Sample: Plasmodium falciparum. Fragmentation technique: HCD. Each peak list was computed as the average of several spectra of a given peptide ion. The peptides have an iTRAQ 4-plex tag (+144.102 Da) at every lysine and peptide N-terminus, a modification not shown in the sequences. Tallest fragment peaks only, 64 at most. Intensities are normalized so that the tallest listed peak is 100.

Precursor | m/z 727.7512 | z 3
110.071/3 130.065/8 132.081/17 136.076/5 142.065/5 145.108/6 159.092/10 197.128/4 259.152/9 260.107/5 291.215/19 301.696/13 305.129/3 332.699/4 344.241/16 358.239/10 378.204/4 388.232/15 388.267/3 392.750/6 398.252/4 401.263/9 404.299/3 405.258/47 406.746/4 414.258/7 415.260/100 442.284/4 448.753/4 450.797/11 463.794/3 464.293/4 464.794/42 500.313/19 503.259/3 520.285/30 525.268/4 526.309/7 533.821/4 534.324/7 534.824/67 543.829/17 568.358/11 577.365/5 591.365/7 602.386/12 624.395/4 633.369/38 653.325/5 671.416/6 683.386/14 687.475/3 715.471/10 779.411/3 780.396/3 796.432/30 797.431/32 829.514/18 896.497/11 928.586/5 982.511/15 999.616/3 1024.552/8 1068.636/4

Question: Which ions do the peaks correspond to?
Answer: imm(Y) at 136.076 | whole tag at 145.108 | imm(W) at 159.092 | y1 at 291.215 | b3^2+ at 301.696 | b4^2+ at 358.239 | y2-NH3 at 388.232 | y2 at 405.258 | b5-NH3^2+ at 406.746 | b5^2+ at 415.260 | b6^2+ at 464.794 | b7^2+ at 500.313 | y3-NH3 at 503.259 | y3 at 520.285 | b8-H2O^2+ at 534.824 | b8^2+ at 543.829 | b9-H2O^2+ at 591.365 | b3 at 602.386 | y4 at 633.369 | a4 at 687.475 | b4 at 715.471 | y5-NH3 at 779.411 | y5 at 796.432 | b5 at 829.514 | b6 at 928.586 | y6 at 982.511 | b7 at 999.616 | b8-H2O at 1068.636

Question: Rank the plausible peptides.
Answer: KANINVASIWYLDNK, confident

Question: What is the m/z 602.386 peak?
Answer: m/z: 602.386 | Ion: b3 | Description: the first 3 residues (KAN), charge 1+

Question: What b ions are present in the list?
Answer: b3, b4, b5, b6, b7 and b8.

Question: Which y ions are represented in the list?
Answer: y1, y2, y3, y4, y5 and y6.